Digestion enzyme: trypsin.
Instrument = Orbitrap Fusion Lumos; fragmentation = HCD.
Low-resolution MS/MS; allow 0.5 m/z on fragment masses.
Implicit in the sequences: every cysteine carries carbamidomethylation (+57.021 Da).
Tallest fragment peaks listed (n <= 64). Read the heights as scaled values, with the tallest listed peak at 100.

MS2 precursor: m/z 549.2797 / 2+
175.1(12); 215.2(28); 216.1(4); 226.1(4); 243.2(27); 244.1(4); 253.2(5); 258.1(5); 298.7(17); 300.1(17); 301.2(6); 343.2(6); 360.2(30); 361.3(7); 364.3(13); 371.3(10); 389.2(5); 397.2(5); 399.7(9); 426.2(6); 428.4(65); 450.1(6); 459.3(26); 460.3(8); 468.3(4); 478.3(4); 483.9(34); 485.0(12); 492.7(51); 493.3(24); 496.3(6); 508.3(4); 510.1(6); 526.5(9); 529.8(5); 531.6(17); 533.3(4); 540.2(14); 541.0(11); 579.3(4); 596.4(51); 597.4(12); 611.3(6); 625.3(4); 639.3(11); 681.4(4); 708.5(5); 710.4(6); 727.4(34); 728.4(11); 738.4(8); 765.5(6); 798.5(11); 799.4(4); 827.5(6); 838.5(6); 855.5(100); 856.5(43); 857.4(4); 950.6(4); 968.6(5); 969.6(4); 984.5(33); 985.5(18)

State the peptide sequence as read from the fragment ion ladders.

The 2+ precursor ion, m/z 549.2797, has neutral mass 1096.545 Da.

Series: y; read from: C-terminus; start: water plus a proton (19.018):
y1 175.1: +156.1 = R
y3 360.2: +185.1 = a gap that may be A + N, or G + K/Q (this step gives no order)
y4 459.3: +99.1 = V
y5 596.4: +137.1 = H
y6 727.4: +131.0 = M
y7 798.5: +71.1 = A
y8 855.5: +57.0 = G
y9 984.5: +129.0 = E
Beyond the last y ion, up to the whole peptide (MH+): 113.1 = L/I

b series, read from the N-terminus, starting from a proton (1.007):
b2 243.2: +242.2 = a gap that may be E + L/I, or K/Q + N (this step gives no order)
b3 300.1: +56.9 = G
b4 371.3: +71.2 = A
b6 639.3: +268.0 = a gap that may be H + M (this step gives no order)
b7 738.4: +99.1 = V
From the last b ion to the whole peptide (MH+, less water): 341.1 = a gap, not read here

Reading, N- to C-terminus: LEGAMHV[185.1]R (unresolved stretches are given as masses). I and L are not distinguished.

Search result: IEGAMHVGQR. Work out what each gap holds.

- GQ: calculated 185.080, observed 185.1
The whole peptide comes to 1096.545 Da, against 1096.545 measured.

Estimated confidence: very strong
Interpreted peaks:
- y8, 855.5
- y8^2, 428.4
- y9^2, 492.7
- y5, 596.4
- y8+i, 856.5
- y6, 727.4
- y9, 984.5
- y3, 360.2
- a2, 215.2
- b2, 243.2
- y4, 459.3
- y9+i, 985.5
- y5^2, 298.7
- b3, 300.1
- parent-H2O^2, 540.2
- y6^2, 364.3
- y1, 175.1
- y5+i, 597.4
- y6+i, 728.4
- y7, 798.5
- b6, 639.3
- b4, 371.3
- y7^2, 399.7
- y4+i, 460.3
- b7, 738.4
- y3+i, 361.3
- y8-NH3, 838.5
- a6, 611.3
- y7+i, 799.4
- y5-NH3, 579.3